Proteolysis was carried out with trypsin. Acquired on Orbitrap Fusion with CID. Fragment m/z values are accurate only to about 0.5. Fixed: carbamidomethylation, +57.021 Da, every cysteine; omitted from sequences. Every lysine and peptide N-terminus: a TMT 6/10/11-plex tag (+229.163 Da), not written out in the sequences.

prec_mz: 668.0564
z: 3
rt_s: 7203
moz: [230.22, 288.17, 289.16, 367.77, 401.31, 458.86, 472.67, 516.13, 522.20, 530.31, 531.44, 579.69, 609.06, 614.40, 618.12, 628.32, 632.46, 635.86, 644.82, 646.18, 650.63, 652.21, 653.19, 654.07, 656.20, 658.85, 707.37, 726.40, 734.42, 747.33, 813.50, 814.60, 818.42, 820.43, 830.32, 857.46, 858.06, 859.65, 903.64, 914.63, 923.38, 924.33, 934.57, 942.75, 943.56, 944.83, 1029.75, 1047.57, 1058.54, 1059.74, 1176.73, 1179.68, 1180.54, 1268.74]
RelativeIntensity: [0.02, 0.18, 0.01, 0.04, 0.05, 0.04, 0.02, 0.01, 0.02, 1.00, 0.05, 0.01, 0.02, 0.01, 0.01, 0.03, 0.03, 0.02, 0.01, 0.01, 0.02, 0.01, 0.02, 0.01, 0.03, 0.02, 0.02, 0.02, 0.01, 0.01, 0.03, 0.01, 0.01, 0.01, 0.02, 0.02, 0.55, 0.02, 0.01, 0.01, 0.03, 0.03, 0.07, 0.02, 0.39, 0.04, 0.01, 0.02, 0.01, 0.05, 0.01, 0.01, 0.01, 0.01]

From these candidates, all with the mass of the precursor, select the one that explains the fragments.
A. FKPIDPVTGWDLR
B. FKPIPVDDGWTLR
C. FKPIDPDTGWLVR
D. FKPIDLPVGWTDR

Chosen: A (FKPIDPVTGWDLR). b and y ions matched: 17 for A, 13 for B, 11 for C and 15 for D.

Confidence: secure, 99%
Peak identities: 288.17 = y2 | 943.56 = y8 | 367.77 = b2 2+ | 944.83 = b4 | 1059.74 = b5 | 858.06 = b11 2+